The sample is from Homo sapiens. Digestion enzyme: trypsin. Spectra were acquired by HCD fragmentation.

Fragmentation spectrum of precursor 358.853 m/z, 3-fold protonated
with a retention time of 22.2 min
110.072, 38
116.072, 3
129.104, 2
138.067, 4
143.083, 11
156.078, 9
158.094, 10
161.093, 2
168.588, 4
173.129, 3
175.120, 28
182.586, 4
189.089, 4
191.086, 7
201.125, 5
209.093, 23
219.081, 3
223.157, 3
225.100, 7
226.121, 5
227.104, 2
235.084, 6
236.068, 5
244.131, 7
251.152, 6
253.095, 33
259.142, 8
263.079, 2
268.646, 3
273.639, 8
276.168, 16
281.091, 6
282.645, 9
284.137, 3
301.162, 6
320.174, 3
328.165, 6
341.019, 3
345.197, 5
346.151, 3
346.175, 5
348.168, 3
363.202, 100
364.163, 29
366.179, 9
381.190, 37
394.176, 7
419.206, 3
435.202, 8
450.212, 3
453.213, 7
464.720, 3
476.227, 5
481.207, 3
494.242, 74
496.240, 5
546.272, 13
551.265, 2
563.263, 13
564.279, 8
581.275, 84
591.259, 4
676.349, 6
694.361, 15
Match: KDHLSMSTR, probability 0.99
PTMs: none | Share of listed intensity explained: 78% | Cleavages seen: 7 of 8 | Protein match: Lipocalin-15 (LCN15, Q6UWW0) | Protein positions: 53-61 | Species: Homo sapiens | Observed mass: 1073.537 Da
Fragment annotation:
* 110.072 = imm. H
* 158.094 = y1-NH3
* 161.093 = int. ST-CO
* 173.129 = int. LS-CO
* 175.120 = y1
* 182.586 = b3-NH3^2+
* 189.089 = int. ST
* 191.086 = int. SM-CO
* 201.125 = int. LS
* 219.081 = int. SM
* 223.157 = int. HL-CO
* 225.100 = int. DH-CO
* 226.121 = b2-H2O
* 227.104 = b2-NH3
* 244.131 = b2
* 251.152 = int. HL
* 253.095 = int. DH
* 259.142 = y2-NH3
* 276.168 = y2
* 282.645 = b5-NH3^2+
* 346.175 = y3-NH3
* 348.168 = b6-NH3^2+
* 363.202 = y3
* 364.163 = b3-NH3
* 366.179 = int. DHL
* 381.190 = b3
* 453.213 = int. DHLS
* 464.720 = y8-H2O^2+
* 476.227 = y4-H2O
* 494.242 = y4
* 563.263 = y5-H2O
* 564.279 = b5-NH3
* 581.275 = y5
* 676.349 = y6-H2O
* 694.361 = y6